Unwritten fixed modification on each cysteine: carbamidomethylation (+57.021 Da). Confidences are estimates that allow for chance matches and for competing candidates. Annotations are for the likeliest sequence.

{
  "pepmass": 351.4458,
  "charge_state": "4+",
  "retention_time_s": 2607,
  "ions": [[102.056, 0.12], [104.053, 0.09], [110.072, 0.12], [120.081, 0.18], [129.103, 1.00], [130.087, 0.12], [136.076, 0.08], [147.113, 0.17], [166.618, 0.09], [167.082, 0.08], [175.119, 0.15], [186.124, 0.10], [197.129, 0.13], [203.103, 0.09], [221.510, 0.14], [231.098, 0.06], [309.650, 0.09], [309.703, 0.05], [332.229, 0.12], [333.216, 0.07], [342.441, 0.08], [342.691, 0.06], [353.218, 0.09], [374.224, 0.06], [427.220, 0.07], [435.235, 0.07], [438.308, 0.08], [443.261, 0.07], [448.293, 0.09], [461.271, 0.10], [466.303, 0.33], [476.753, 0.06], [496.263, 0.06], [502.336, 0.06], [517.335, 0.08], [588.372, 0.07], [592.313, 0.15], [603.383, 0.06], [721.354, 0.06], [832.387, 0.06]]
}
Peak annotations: 129.103 y1-H2O | 466.303 b4-H2O | 147.113 y1 | 592.313 y5 | 130.087 y1-NH3 | 102.056 a1 | 332.229 y3 | 461.271 y4 | 104.053 Imm-M | 166.618 y3++ | 353.218 b3-H2O | 443.261 y4-H2O | 721.354 y6
Match: EIKLPTEMEGKK
Posterior probability: 0.90
Alternative assignments: none
PTMs: none
Mass error: +0.2 ppm
Explained intensity: 52%
Protein match: Probable tRNA(His) guanylyltransferase (THG1L, Q9NWX6)
Species: Homo sapiens
Precursor neutral mass: 1401.754 Da
Order taken from the database: E1-T6, G10-K11

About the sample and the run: In terms of species, the sample is from Homo sapiens. Conditions of this sample: material: bladder tissue; method: LC-MS/MS, Q Exactive HF. The protease used was trypsin. The experiment used HCD for fragmentation.